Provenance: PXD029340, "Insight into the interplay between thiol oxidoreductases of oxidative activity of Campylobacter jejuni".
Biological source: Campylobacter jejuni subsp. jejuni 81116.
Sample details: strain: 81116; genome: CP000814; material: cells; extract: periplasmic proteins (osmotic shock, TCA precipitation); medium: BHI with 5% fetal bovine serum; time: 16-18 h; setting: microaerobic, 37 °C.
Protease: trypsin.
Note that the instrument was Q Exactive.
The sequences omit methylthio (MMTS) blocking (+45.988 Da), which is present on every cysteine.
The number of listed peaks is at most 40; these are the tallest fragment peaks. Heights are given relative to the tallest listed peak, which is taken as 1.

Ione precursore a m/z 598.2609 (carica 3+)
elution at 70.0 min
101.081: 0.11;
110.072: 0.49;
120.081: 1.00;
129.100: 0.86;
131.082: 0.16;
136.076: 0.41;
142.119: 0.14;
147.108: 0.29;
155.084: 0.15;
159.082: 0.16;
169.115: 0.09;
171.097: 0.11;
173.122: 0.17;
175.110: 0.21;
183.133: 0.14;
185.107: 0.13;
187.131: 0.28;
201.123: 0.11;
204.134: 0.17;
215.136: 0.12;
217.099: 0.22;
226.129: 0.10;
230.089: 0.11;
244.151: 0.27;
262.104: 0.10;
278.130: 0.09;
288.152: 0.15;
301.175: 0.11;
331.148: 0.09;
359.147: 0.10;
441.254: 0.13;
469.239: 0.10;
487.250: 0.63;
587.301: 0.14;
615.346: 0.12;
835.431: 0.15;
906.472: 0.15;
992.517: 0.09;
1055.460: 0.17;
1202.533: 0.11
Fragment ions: 204.134 = y2 +GK | 487.250 = y5 +PGE | 615.346 = y6 +K | 835.431 = y8 +GY | 906.472 = y9 +A | 1055.460 = y10 +C | 1202.533 = y11 +F | 215.136 = b2 +IT | 469.239 = y5-H2O | 120.081 = F immonium | 136.076 = Y immonium
Shortlist: {"ITDNM(+15.99)FCAGYKPGEGK": "99%"}
Modified residues: oxidation on M5
Chemical formula: C76H117N19O25S3
Error: -1.2 ppm
Matched intensity: 37%
Backbone bonds with an ion: 8 of 15
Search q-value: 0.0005
From protein: Prothrombin (F2, P00735)
Location: 547-562
Organism: Bos taurus
Measured neutral mass: 1791.761 Da
Order not shown by the fragments: I1-T2, D3-M5, G9-Y10, P12-E14, G15-K16